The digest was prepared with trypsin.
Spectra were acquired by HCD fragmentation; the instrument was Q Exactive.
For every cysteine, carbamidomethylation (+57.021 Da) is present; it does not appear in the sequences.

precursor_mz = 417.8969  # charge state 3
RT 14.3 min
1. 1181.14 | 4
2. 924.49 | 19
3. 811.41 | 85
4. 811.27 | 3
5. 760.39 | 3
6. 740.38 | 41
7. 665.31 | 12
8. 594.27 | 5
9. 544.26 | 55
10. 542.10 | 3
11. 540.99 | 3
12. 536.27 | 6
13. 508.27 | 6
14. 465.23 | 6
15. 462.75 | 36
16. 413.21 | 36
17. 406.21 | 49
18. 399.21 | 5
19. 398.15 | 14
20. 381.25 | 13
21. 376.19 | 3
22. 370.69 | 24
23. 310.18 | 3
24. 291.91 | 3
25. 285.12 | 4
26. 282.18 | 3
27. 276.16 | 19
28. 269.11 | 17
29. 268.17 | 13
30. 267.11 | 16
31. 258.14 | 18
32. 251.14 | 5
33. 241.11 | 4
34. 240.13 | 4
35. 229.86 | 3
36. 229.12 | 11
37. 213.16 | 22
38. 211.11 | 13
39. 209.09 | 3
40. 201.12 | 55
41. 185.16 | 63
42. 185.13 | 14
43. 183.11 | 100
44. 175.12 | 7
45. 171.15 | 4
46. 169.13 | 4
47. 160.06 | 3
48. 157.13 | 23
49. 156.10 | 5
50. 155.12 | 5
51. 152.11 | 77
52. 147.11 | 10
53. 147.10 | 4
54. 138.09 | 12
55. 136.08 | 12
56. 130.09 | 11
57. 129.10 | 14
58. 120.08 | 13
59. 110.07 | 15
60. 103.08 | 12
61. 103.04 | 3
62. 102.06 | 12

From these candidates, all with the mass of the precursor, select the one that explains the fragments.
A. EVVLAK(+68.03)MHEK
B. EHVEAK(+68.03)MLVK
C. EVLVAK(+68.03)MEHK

Candidate A. Compare the matched b and y ions: 10 for A, 2 for B and 8 for C.

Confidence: 99%
Assignments: 147.11 y1, 276.16 y2, 413.21 y3, 544.26 y4, 740.38 y5, 370.69 y5++, 811.41 y6, 406.21 y6++, 462.75 y7++, 229.12 b2, 129.10 y1-H2O, 130.09 y1-NH3, 258.14 y2-H2O, 211.11 b2-H2O, 310.18 b3-H2O, 102.06 a1, 201.12 a2, 157.13 int(LA-CO), 185.13 int(LA), 185.16 int(VL-CO), 213.16 int(VL), 241.11 int(MH-CO), 267.11 int(HE), 268.17 int(AK(+68.03)), 269.11 int(MH), 381.25 int(LAK(+68.03)), 398.15 int(MHE), 399.21 int(AK(+68.03)M), 465.23 int(K(+68.03)MH), 536.27 int(AK(+68.03)MH), 594.27 int(K(+68.03)MHE), 110.07 H immonium